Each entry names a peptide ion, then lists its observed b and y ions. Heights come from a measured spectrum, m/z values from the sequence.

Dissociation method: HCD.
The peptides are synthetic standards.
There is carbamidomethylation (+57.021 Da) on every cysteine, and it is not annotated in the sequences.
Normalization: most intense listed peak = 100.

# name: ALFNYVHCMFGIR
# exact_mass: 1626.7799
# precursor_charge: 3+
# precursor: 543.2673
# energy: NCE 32
175.119 15 y1+
185.128 32 b2+
288.203 5 y2+
345.224 12 y3+
460.715 71 y7++
492.293 13 y4+
510.249 21 y8++
591.781 30 y9++
623.333 19 y5+
648.802 37 y10++
722.337 83 y11++
778.879 3 y12++
783.364 72 y6+
920.423 100 y7+
1019.491 32 y8+
1182.555 15 y9+
//

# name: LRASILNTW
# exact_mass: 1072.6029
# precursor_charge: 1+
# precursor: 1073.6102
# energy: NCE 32
270.192 58 b2+
306.145 40 y2+
341.230 38 b3+
428.262 32 b4+
654.430 52 b6+
768.473 66 b7+
869.520 100 b8+
//

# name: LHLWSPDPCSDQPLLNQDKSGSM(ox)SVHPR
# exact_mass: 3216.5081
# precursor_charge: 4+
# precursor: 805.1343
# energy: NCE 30
175.119 5 y1+
251.150 36 b2+
272.172 27 y2+
364.234 43 b3+
409.231 15 y3+
425.216 1 b7++
473.743 3 b8++
487.230 2 y9++
550.314 18 b4+
553.758 2 b9++
562.286 2 y15+++
594.637 21 y16+++
595.331 8 y5+
597.274 3 b10++
608.791 3 y11++
637.346 35 b5+
654.788 2 b11++
672.820 2 y12++
718.817 2 b12++
729.841 28 y13++
734.398 2 b6+
742.366 2 y6+
786.383 29 y14++
790.371 25 y21+++
842.925 11 y15++
849.425 56 b7+
861.064 2 y23+++
886.420 9 y8+
891.452 100 y16++
946.478 8 b8+
955.481 8 y17++
973.452 12 y9+
1012.995 13 y18++
1056.511 19 y19++
1101.547 6 y10+
1106.509 6 b9+
1136.526 6 y20++
1185.052 6 y21++
1308.568 5 b11+
1436.626 7 b12+
//

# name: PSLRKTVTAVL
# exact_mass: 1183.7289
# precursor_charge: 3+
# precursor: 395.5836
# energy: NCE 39
132.102 100 y1+
185.092 13 b2+
231.170 5 y2+
298.176 1 b3+
342.214 6 b6++
391.748 7 b7++
442.272 4 b8++
454.277 12 b4+
477.790 4 b9++
582.372 6 b5+
683.420 10 b6+
782.488 10 b7+
883.536 3 b8+
954.573 3 b9+
//